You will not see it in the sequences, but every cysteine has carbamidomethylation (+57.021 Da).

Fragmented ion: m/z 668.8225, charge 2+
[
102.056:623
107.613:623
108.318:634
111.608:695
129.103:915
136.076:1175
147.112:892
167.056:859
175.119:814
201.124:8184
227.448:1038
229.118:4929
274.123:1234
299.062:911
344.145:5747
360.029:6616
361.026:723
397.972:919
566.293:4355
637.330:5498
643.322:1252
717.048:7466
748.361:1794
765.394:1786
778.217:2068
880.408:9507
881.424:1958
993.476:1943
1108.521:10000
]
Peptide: VEDIDQAGQSFK [confident]
Elemental formula: C57H89N15O22; Calculated monoisotopic mass: 1335.6307 Da; Bond coverage: 7 of 11; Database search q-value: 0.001; From protein: DNA-directed RNA polymerases I, II, and III subunit RPABC3 (GSPATT00002070001, A0DFX5); Measured neutral mass: 1335.630 Da; Residues whose order the peaks leave open: V1-E2, G8-F11
Marked peaks:
1108.52 → y10
880.41 → y8
201.12 → a2
344.15 → b3
637.33 → y6
229.12 → b2
566.29 → y5
748.36 → y7-NH3
765.39 → y7
129.10 → y1-H2O
147.11 → y1
102.06 → immonium E

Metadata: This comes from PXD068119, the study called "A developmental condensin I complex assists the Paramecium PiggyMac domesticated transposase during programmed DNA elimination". The sample was obtained from Paramecium tetraurelia. The peptides result from digestion with trypsin. Spectra were acquired on timsTOF Pro 2.